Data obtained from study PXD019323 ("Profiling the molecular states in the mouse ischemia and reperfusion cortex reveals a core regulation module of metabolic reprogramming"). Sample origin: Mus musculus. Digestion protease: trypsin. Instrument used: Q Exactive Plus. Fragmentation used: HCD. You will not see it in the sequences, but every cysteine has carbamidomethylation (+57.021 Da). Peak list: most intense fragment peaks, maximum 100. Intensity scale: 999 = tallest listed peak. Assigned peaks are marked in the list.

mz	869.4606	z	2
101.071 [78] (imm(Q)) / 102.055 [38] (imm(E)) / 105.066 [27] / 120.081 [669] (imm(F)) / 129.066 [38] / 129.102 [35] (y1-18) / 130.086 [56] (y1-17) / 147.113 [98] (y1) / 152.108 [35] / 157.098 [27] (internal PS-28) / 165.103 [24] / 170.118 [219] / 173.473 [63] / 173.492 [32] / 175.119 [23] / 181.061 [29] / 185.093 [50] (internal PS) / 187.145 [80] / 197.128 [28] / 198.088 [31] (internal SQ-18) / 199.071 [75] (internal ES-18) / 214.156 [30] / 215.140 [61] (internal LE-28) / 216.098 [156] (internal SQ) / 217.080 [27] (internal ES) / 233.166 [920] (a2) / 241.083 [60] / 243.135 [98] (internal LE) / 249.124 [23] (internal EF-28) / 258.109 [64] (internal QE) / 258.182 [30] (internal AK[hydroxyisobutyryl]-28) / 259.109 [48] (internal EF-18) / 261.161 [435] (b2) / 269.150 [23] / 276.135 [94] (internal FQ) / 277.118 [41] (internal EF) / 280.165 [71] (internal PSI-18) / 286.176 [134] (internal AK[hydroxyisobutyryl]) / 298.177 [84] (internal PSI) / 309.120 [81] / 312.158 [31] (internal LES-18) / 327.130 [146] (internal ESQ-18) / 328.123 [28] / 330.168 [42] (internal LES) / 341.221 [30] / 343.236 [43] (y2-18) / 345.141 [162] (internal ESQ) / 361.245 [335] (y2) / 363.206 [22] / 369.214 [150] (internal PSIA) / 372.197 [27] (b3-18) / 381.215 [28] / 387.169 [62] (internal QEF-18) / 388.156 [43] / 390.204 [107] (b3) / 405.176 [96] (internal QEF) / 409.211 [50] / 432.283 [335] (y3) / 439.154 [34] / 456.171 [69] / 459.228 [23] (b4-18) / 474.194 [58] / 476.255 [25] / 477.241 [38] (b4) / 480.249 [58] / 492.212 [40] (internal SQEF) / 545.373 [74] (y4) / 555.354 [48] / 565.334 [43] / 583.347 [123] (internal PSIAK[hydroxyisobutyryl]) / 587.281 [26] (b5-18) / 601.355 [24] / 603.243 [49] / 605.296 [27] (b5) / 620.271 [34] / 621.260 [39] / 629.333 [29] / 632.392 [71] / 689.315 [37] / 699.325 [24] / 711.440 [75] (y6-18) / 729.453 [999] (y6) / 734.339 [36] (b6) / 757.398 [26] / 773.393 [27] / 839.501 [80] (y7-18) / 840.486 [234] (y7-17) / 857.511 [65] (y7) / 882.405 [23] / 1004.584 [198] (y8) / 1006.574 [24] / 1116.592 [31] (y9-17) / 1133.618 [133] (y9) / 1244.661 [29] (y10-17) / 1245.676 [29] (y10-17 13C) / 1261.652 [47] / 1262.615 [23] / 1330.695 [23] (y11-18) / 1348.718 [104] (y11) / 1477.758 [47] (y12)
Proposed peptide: FLESQEFQPSIAK[hydroxyisobutyryl]K (fairly high, 90%)
Calculated mass: 1736.8985 Da
Precursor error: +4.7 ppm
Share of listed intensity explained: 80%
Bonds covered: 11 of 13
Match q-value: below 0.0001
Protein match: Serine/threonine-protein phosphatase 2A 56 kDa regulatory subunit epsilon isoform (Ppp2r5e, Q61151)
Protein positions: 161-174
Neutral mass: 1736.907 Da
Residues the ladder does not order: F1-L2, P9-S10